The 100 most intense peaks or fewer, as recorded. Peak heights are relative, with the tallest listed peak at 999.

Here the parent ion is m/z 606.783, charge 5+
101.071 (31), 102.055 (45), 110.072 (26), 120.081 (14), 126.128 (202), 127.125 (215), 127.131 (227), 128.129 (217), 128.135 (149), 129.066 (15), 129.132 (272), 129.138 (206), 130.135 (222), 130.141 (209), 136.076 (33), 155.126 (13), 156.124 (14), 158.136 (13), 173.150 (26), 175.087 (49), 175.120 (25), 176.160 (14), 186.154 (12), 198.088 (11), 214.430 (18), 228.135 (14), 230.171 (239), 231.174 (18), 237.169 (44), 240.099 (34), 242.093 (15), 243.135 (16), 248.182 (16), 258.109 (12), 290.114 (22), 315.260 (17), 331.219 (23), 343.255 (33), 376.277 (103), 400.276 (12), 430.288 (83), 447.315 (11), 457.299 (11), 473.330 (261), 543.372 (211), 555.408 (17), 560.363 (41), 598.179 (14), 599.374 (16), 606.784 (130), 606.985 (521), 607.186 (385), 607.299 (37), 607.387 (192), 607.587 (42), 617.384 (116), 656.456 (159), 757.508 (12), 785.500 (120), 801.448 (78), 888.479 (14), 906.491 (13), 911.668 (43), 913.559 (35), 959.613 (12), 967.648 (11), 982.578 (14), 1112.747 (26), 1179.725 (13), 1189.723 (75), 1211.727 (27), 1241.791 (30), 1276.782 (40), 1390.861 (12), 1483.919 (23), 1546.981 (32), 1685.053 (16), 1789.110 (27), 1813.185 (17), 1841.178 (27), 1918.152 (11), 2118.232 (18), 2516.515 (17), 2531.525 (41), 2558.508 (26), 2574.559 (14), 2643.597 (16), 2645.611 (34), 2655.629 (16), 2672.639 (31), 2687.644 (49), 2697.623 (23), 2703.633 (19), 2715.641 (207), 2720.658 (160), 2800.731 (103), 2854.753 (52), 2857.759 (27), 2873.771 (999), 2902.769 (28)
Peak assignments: 376.277 [y1]; 1189.723 [y6]; 1546.981 [y7]; 1789.110 [y9]; 1918.152 [y10]; 2118.232 [y12]; 2574.559 [y14]; 2687.644 [y15]; 343.255 [b1]; 555.408 [b3]; 1112.747 [b6]; 1241.791 [b7]; 1483.919 [b9]; 1841.178 [b10]; 315.260 [a1]; 1813.185 [a10]; 606.784 [p^5]; 102.055 [Imm-E]; 230.171 [intact tag]; 126.128 [reporter]; 127.125 [reporter]; 127.131 [reporter]; 128.129 [reporter]; 128.135 [reporter]; 129.132 [reporter]; 129.138 [reporter]; 130.135 [reporter]; 130.141 [reporter]; 231.174 [intact tag isotope]
Putative IDs:
1. (tmt)-LLVK(tmt)AEELEK(tmt)PK(tmt)ETEK(tmt) (confidence 90%)
Modified residues: a TMT 6/10/11-plex tag on the N-terminus, a TMT 6/10/11-plex tag on K4, a TMT 6/10/11-plex tag on K10, a TMT 6/10/11-plex tag on K12 and a TMT 6/10/11-plex tag on K16
Elemental formula: C124[13C]20H246N25[15N]5O38
Calculated monoisotopic mass: 3028.8762 Da
Cleavages seen: 9 of 15
Protein: Craniofacial development protein 1 (CFDP1, Q9UEE9)
Measured neutral mass: 3028.879 Da

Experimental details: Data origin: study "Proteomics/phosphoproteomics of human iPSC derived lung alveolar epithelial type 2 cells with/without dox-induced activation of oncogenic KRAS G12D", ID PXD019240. The sample comes from Homo sapiens. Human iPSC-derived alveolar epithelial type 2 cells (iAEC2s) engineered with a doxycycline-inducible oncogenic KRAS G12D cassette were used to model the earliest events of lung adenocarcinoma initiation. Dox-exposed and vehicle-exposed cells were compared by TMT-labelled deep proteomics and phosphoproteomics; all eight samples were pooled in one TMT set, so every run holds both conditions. Digestion: trypsin. These spectra were measured on Q Exactive HF-X. Peaks come from MaxQuant's processed lists, in which most multiply charged fragments are given as 1+.